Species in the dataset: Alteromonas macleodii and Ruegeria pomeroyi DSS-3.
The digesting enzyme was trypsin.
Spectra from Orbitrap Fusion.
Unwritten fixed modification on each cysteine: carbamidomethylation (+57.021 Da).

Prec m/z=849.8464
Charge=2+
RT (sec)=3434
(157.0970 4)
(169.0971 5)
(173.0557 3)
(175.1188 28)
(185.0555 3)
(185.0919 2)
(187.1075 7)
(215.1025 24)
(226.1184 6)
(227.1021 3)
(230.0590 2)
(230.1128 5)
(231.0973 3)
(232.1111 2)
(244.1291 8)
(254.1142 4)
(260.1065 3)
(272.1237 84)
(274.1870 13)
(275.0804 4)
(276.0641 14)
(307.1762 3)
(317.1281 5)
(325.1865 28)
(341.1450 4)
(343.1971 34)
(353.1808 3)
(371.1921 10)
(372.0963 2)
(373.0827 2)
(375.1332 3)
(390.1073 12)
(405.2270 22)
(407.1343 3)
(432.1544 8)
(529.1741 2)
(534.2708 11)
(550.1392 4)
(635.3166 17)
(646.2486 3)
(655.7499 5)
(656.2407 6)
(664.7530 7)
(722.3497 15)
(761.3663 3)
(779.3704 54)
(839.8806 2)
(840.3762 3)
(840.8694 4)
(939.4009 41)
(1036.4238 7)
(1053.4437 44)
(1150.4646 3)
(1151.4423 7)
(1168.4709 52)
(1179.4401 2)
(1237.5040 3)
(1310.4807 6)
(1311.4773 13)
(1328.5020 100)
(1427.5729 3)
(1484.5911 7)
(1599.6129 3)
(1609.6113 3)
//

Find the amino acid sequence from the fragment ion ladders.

The precursor ion (m/z 849.8464, charge 2+) has a neutral mass of 1697.678 Da.

Reading the y ions from the C-terminus, with water plus a proton (19.018) as the start:
y1 175.1188: +156.1010 = R
y2 274.1870: +99.0682 = V
y3 405.2270: +131.0400 = M
y4 534.2708: +129.0438 = E
y5 635.3166: +101.0458 = T
y6 722.3497: +87.0331 = S
y7 779.3704: +57.0207 = G
y8 939.4009: +160.0305 = C(+57.02)
y9 1053.4437: +114.0428 = N
y10 1168.4709: +115.0272 = D
y11 1328.5020: +160.0311 = C(+57.02)
y12 1427.5729: +99.0709 = V
y13 1484.5911: +57.0182 = G
y14 1599.6129: +115.0218 = D
Intact peptide (MH+) less the final y ion: 99.07 = V

b ladder (N-terminus first), start = proton (1.007):
b2 215.1025: +214.0952 = a gap that fits D + V (order open)
b3 272.1237: +57.0212 = G
b4 371.1921: +99.0684 = V
b6 646.2486: +275.0565 = a gap that fits C(+57.02) + D (order open)

VDGVCDNCGSTEMVR matches; calculated mass 1697.681 Da.

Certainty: confident, 99%
Annotated peaks:
ion	m/z
y11	1328.5020
b3	272.1237
y7	779.3704
y10	1168.4709
y9	1053.4437
y8	939.4009
a4	343.1971
y1	175.1188
b2	215.1025
y3	405.2270
y5	635.3166
y6	722.3497
internal-CD	276.0641
y2	274.1870
y11-NH3	1311.4773
internal-CDN	390.1073
y4	534.2708
b4	371.1921
a3	244.1291
internal-DGVC	432.1544
y9-NH3	1036.4238
a2	187.1075
y11++	664.7530
y13	1484.5911
y10-NH3	1151.4423
y11-H2O	1310.4807
y11-NH3++	656.2407
internal-GVC	317.1281
y11-H2O++	655.7499
b3-H2O	254.1142
internal-NC	275.0804
internal-CDNC	550.1392
internal-GV	157.0970
internal-VC	260.1065
y14	1599.6129
b4-H2O	353.1808
y7-H2O	761.3663
b6	646.2486
internal-VCD	375.1332
internal-TE	231.0973
y10-H2O	1150.4646
internal-DG	173.0557
y12	1427.5729
internal-VC-CO	232.1111